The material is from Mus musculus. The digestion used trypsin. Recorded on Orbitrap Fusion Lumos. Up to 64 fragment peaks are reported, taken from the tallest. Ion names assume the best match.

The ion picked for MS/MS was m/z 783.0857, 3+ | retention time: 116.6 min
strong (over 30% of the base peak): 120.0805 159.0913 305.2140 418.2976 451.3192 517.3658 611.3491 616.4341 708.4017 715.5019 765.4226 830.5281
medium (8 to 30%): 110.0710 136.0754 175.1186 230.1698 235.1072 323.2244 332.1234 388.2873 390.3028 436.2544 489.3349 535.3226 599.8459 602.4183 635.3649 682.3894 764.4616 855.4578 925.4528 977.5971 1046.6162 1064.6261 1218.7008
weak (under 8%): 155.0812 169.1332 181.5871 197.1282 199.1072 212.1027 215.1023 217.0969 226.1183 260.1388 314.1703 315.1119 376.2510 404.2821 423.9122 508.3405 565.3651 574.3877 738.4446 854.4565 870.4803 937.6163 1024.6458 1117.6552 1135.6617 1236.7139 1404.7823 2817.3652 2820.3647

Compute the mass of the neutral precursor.
With 1.00728 as the proton mass, (m/z − 1.00728) × 3 = 2346.235 Da.

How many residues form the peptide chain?
Residue count: 15.

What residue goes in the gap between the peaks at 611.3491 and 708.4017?
Spacing 97.0526 -> proline (P), residue mass 97.0528.

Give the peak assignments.
451.3192 = y1+; 611.3491 = y2+; 708.4017 = y3+; 765.4226 = y4+; 925.4528 = y5+; 418.2976 = b1+; 517.3658 = b2+; 616.4341 = b3+; 715.5019 = b4+; 830.5281 = b5+; 977.5971 = b6+; 1064.6261 = b7+; 1135.6617 = b8+; 1236.7139 = b9+; 1046.6162 = b7-H2O+; 1117.6552 = b8-H2O+; 1218.7008 = b9-H2O+; 1404.7823 = b10-H2O+; 390.3028 = a1+; 155.0812 = int(GP); 215.1023 = int(VD); 217.0969 = int(FS-H2O); 235.1072 = int(FS); 314.1703 = int(VVD); 315.1119 = int(C[Carbamidomethyl]GP); 120.0805 = immonium F; 159.0913 = immonium W; 305.2140 = whole tag

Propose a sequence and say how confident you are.
[TMTpro]-LVVVDFSATWC[Carbamidomethyl]GPC[Carbamidomethyl]K[TMTpro] (high)